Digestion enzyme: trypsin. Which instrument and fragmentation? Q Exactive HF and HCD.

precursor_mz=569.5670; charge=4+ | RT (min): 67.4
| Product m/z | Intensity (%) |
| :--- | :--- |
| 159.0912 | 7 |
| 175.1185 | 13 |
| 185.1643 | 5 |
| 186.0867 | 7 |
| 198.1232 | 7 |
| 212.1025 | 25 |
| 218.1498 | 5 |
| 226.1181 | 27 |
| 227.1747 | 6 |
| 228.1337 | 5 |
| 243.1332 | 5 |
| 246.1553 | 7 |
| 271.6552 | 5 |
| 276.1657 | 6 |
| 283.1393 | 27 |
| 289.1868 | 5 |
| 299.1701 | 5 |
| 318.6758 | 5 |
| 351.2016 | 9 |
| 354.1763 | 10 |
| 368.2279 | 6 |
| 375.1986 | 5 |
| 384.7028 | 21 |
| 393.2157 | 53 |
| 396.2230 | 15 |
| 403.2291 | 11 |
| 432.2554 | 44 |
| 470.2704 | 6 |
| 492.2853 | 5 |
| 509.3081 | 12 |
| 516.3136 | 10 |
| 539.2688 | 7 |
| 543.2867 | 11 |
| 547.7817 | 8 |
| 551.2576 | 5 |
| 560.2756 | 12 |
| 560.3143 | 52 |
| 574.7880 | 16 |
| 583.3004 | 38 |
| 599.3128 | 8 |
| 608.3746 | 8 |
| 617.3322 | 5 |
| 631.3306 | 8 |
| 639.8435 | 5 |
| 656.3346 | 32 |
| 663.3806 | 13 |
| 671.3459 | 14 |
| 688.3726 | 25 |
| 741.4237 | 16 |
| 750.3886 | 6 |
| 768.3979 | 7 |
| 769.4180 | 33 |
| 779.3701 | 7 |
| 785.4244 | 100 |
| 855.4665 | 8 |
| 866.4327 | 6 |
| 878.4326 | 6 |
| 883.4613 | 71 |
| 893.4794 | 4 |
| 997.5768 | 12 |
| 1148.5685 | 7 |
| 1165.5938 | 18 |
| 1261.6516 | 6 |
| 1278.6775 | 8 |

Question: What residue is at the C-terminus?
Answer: Arginine, symbol R.

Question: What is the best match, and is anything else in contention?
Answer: ARIDEGIQPNAILVPQQGVTR - very strong, 99%

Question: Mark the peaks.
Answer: y1+ (175.1185), internal NA (186.0867), internal QP-CO (198.1232), internal PN (212.1025), internal QP (226.1181), internal IL (227.1747), y5-H2O++ (271.6552), y2+ (276.1657), internal PNA (283.1393), internal GIQ (299.1701), internal PQQ (354.1763), y7-NH3++ (384.7028), y7++ (393.2157), internal GIQP (396.2230), y4+ (432.2554), internal PNAIL (509.3081), b10-NH3++ (539.2688), y5-NH3+ (543.2867), b10++ (547.7817), y5+ (560.3143), b11-NH3++ (574.7880), b11++ (583.3004), internal PNAILV (608.3746), b12-NH3++ (631.3306), b12++ (639.8435), y6-NH3+ (671.3459), y6+ (688.3726), y7-NH3+ (768.3979), y7+ (785.4244), a8+ (855.4665), b8-NH3+ (866.4327), b8+ (883.4613), y9+ (997.5768), b11-NH3+ (1148.5685), b11+ (1165.5938), b12-NH3+ (1261.6516), b12+ (1278.6775)

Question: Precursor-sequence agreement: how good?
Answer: The calculated m/z equals 569.5684; accordingly, the error equals -2.4 ppm.